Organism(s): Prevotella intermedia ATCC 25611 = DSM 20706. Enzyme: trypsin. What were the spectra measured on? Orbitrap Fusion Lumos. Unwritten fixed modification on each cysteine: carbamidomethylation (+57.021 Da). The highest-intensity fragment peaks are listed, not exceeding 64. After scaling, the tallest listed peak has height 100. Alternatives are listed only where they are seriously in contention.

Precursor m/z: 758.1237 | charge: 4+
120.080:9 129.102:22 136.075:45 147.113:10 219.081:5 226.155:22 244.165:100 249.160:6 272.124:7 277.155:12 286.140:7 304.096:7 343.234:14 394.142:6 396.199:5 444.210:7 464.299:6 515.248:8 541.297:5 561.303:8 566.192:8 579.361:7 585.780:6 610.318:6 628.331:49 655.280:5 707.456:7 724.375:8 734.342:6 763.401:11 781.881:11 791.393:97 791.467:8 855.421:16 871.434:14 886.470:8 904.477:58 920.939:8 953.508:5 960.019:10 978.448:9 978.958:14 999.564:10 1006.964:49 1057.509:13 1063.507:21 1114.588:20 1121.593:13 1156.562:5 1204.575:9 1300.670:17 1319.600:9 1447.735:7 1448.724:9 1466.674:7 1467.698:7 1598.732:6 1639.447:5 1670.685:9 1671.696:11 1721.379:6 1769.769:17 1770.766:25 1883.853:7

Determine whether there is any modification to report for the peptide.
No, nothing to report.

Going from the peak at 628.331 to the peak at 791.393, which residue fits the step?
The spacing of 163.062 matches tyrosine (Y), whose residue mass is 163.063.

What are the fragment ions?
147.113: y1 +K
244.165: y2 +P
343.234: y3 +V
579.361: y5 +HV
707.456: y6 +K
999.564: y8 +EY
1114.588: y9 +D
1300.670: y10 +W
1447.735: y11 +F
724.375: y11^2
781.881: y12^2 +D
855.421: y13^2 +F
920.939: y14^2 +M
978.448: y15^2 +D
1006.964: y16^2 +G
1063.507: y17^2 +L
444.210: b4
515.248: b5 +A
628.331: b6 +I
791.393: b7 +Y
396.199: b7^2
904.477: b8 +L
129.102: y1-H2O
226.155: y2-H2O
1448.724: y24-H2O^2
610.318: b6-H2O
886.470: b8-H2O
763.401: a7
249.160: int IY-CO
272.124: int AEA
277.155: int IY
286.140: int LGD
304.096: int GDM
394.142: int DMF
464.299: int KHVV
120.080: imm. F
136.075: imm. Y
978.958: y15^2+i

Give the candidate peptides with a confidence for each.
DKAEAIYLLGDMFDFWDEYKHVVPK
ID confidence: very high
Close rivals: none

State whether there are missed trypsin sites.
2 found, after K2 and K20.

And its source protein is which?
UDP-2,3-diacylglucosamine diphosphatase (CTM62_04855, A0A1P8JJ23), residues 36 to 60; it is shared, with other genes numbering 2.